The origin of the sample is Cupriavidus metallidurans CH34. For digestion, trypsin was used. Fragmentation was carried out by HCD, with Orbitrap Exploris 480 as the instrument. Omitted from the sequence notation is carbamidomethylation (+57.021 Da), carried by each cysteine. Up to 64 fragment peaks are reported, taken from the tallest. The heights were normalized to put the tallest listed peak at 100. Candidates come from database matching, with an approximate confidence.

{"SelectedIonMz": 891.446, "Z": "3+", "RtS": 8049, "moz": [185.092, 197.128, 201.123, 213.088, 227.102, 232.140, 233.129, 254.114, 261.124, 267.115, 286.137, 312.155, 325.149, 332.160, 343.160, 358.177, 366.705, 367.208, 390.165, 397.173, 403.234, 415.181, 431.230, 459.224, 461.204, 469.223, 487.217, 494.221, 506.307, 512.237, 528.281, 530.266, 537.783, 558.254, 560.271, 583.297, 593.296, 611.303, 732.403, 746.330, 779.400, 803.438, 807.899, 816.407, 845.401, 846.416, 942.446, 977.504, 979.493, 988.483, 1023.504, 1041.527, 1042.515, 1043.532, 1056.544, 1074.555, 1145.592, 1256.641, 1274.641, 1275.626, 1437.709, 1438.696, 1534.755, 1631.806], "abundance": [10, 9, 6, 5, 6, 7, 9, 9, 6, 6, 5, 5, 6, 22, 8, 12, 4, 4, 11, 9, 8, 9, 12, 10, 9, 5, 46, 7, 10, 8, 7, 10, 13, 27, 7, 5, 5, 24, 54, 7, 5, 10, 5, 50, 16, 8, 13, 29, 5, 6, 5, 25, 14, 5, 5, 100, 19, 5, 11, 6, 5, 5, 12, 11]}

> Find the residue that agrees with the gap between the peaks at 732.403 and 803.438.
Spacing 71.035 -> alanine (A), residue mass 71.037.

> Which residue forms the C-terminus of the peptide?
Arginine (R).

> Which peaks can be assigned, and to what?
506.307 = y_4, 732.403 = y_6, 366.705 = y_6^2, 803.438 = y_7, 977.504 = y_9, 1074.555 = y_10, 537.783 = y_10^2, 1145.592 = y_11, 1274.641 = y_12, 1437.709 = y_13, 1534.755 = y_14, 1631.806 = y_15, 816.407 = y_15^2, 415.181 = b_4, 512.237 = b_5, 611.303 = b_6, 779.400 = b_8, 942.446 = b_9, 1041.527 = b_10, 1056.544 = y_10-H2O, 1256.641 = y_12-H2O, 807.899 = y_15-NH3^2, 397.173 = b_4-H2O, 494.221 = b_5-H2O, 593.296 = b_6-H2O, 1023.504 = b_10-H2O, 185.092 = int(PS), 197.128 = int(PV), 213.088 = int(DP), 227.102 = int(PE), 233.129 = int(PY-CO), 261.124 = int(PY), 286.137 = int(GLD), 312.155 = int(DPV), 332.160 = int(PAY), 343.160 = int(APSS), 358.177 = int(PPY), 390.165 = int(PYE), 431.230 = int(VPAY), 461.204 = int(PYEA), 487.217 = int(PPYE), 528.281 = int(PVPAY), 558.254 = int(PPYEA)

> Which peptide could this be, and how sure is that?
EGLDPVPAYVPPYEAPSSAPELFAR
Probability: 0.99

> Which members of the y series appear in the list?
y4, y6, y7, y9, y10, y11, y12, y13, y14 and y15.